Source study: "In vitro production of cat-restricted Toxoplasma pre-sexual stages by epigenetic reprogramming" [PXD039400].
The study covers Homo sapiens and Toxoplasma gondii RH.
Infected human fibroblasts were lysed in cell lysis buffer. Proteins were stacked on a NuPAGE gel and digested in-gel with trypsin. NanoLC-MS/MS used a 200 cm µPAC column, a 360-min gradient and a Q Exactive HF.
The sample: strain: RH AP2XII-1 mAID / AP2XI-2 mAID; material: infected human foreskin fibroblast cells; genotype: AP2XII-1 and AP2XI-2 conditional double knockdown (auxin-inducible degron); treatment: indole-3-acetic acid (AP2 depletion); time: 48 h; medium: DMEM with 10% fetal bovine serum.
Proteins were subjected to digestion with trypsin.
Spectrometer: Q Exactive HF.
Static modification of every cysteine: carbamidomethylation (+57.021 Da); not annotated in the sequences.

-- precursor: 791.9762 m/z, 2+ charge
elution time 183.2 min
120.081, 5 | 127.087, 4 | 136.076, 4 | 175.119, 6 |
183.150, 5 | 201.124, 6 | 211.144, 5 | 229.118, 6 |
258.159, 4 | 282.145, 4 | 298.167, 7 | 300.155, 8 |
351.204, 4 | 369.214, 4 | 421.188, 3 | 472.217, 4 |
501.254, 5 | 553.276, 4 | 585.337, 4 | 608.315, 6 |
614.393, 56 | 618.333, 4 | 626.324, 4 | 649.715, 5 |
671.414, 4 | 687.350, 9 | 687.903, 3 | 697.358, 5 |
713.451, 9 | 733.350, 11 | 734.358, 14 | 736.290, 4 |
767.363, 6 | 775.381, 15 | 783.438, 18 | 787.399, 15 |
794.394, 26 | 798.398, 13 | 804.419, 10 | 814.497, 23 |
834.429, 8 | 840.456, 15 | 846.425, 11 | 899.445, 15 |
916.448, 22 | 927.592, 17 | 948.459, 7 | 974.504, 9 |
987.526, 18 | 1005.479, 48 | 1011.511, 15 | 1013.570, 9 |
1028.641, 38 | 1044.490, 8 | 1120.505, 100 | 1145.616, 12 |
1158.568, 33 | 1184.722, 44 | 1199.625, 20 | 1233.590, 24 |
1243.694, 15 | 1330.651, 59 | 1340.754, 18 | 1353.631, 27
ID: EVAVGVTLTVPASIVK
Confidence: confident, 99%
Modified residues: none | Chemical formula: C72H127N17O22 | Calculated monoisotopic mass: 1581.9342 Da | Mass error: +2.3 ppm | Bonds covered: 8 of 15 | From protein: SAG-related sequence SRS44 (BN1205_081610, B9QEX1) | Residues: 1971-1986 | Precursor neutral mass: 1581.938 Da | Order not fixed by the main ion series: E1-V2, G5-V6, P11-K16
Ions assigned: 201.124 is a2, 229.118 is b2, 282.145 is b3-H2O, 300.155 is b3, 369.214 is int(TVPA), 614.393 is y6, 713.451 is y7, 814.497 is y8, 927.592 is y9, 1028.641 is y10, 1184.722 is y12